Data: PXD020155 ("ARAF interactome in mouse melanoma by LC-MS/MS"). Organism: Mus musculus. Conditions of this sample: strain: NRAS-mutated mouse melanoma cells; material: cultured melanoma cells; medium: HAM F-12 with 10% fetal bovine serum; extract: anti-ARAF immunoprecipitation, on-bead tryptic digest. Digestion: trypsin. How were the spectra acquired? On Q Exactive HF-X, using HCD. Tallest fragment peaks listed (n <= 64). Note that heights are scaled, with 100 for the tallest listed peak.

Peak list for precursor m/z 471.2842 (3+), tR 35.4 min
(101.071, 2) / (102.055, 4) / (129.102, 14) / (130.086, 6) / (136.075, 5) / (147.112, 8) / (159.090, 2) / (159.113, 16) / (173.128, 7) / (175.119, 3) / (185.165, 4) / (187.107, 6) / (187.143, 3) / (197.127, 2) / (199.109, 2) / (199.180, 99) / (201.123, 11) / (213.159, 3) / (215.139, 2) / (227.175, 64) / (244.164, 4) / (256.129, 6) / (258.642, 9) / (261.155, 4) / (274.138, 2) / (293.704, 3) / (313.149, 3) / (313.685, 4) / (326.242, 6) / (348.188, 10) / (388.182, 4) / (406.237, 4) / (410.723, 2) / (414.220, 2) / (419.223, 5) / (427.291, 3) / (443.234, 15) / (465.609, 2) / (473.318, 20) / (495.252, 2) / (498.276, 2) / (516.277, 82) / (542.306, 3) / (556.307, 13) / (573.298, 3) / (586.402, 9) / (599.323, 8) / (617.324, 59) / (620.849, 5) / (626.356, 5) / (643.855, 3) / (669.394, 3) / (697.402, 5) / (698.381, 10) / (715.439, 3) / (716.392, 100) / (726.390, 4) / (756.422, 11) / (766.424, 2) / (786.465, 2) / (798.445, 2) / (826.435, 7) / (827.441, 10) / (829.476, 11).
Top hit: LREVQAEIGKLR
Confidence: 0.90
Modified residues: none
Theoretical neutral mass: 1410.8307 Da
Error: +0.1 ppm
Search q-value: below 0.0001
From protein: E3 ubiquitin-protein ligase BRE1B (Rnf40, Q3U319)
Protein positions: 508-519
Protein's organism: Mus musculus
Fragment matches: 101.071: Q immonium | 102.055: E immonium | 175.119: y1+ | 293.704: y5++ | 313.685: b5++ | 465.609: p-NH3+++ | 473.318: y4+ | 586.402: y5+ | 626.356: b5+ | 697.402: b6+ | 715.439: y6+ | 798.445: a7+ | 826.435: b7+